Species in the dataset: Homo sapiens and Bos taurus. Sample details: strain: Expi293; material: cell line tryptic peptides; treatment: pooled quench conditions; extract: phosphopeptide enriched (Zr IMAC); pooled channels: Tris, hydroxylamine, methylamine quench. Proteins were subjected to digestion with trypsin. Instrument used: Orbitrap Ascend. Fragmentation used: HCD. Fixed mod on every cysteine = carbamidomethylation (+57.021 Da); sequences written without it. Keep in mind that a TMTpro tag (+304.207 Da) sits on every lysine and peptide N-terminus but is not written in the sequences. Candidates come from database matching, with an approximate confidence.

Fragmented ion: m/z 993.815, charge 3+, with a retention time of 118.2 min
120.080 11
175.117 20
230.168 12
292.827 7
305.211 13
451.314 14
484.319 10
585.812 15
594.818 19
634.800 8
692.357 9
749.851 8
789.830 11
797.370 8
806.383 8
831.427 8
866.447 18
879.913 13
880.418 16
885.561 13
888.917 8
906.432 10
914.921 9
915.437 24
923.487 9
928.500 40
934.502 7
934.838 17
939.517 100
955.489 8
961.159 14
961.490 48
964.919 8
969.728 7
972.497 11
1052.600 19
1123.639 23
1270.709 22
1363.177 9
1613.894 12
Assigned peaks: y1 +R 175.117 | y4 +PVI 484.319 | y9 939.517 | y10 +L 1052.600 | y11 +A 1123.639 | y12 +F 1270.709 | b9-H3PO4(2+) 634.800 | b11-H3PO4(2+) 749.851 | b11-H2O(2+) 789.830 | b12-H3PO4(2+) 806.383 | b13-H3PO4(2+) 879.913 | b14-H3PO4(2+) 915.437 | precursor-H3PO4(3+) 961.159 | imm F 120.080 | cleaved tag 305.211 | b13-H3PO4(2+)+i 880.418 | precursor-H3PO4(3+)+i 961.490
Peptide: RRGSS[Phospho]GS[Phospho]VDETLFALPAASEPVIR (30%); or RRGS[Phospho]SGS[Phospho]VDETLFALPAASEPVIR (25%); or RRGS[Phospho]S[Phospho]GSVDETLFALPAASEPVIR (20%); or RRGSSGS[Phospho]VDET[Phospho]LFALPAASEPVIR (5%)
Too few site-determining ions to place the modification firmly.
Precursor neutral mass: 2978.423 Da